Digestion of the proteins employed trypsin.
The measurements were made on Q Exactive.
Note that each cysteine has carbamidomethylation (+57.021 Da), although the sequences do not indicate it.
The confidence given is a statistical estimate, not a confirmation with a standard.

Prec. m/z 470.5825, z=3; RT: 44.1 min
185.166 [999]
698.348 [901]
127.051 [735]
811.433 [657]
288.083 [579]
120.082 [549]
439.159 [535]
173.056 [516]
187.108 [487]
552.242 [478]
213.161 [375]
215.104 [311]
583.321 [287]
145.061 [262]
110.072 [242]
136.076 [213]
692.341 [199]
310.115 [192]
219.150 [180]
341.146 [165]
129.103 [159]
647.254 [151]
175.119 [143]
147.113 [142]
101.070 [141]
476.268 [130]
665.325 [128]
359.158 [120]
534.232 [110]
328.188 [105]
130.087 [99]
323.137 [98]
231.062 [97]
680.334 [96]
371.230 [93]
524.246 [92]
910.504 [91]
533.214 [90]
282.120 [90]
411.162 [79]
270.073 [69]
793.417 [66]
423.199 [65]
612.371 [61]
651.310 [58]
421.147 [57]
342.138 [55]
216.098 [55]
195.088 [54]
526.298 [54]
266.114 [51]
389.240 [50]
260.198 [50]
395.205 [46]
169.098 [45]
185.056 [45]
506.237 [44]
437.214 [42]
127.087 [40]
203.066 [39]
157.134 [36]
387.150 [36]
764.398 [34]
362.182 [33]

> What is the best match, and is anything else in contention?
{"GDDVLVIN(+0.98)GHEIK": "very strong, 99%"}

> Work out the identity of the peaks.
147.113 -> y1; 260.198 -> y2; 389.240 -> y3; 526.298 -> y4; 583.321 -> y5; 698.348 -> y6; 811.433 -> y7; 910.504 -> y8; 173.056 -> b2; 288.083 -> b3; 387.150 -> b4; 129.103 -> y1-H2O; 130.087 -> y1-NH3; 371.230 -> y3-H2O; 680.334 -> y6-H2O; 793.417 -> y7-H2O; 270.073 -> b3-H2O; 145.061 -> a2; 359.158 -> a4; 310.115 -> int(N(+0.98)GH); 328.188 -> int(DVL); 423.199 -> int(IN(+0.98)GH); 437.214 -> int(GHEI); 439.159 -> int(N(+0.98)GHE); 110.072 -> H immonium

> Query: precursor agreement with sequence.
Theory gives m/z 470.5805; the error is then +4.2 ppm.

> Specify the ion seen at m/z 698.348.
The identity of the m/z 698.348 peak is y6: the last 6 residues (NGHEIK), charge 1+.